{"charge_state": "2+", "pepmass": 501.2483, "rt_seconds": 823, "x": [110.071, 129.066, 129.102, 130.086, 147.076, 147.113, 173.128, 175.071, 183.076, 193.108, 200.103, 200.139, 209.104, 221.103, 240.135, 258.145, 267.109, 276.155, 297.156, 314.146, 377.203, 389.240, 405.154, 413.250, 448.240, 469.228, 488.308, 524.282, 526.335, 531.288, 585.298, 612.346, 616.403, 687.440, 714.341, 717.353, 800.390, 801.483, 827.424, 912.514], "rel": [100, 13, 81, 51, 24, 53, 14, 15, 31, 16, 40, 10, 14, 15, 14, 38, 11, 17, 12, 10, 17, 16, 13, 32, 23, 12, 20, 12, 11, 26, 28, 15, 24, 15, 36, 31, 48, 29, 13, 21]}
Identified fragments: {"110.071": "imm(H)", "129.102": "y1-H2O", "147.113": "y1", "130.086": "y1-NH3", "258.145": "y2-H2O", "714.341": "y6", "585.298": "y5", "147.076": "a2", "448.240": "y4", "276.155": "y2", "377.203": "y3", "175.071": "b2", "209.104": "internal HA", "827.424": "y7", "267.109": "internal EH"}
Shortlist:
1. SSLEHATEK (firm)
Intensity explained: 51%
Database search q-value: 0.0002
Source protein: Retroelement silencing factor 1 (RESF1, Q9HCM1)
Protein positions: 996-1004

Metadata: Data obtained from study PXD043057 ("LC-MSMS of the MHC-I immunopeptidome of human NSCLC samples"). The sample is from Homo sapiens. Experimental condition: material: lung tumor tissue; clinical group: non-small cell lung carcinoma; extract: MHC class I immunoprecipitation (W6/32), eluted peptides. No enzymatic digestion preceded the measurement of these peptides. Spectra were acquired on orbitrap.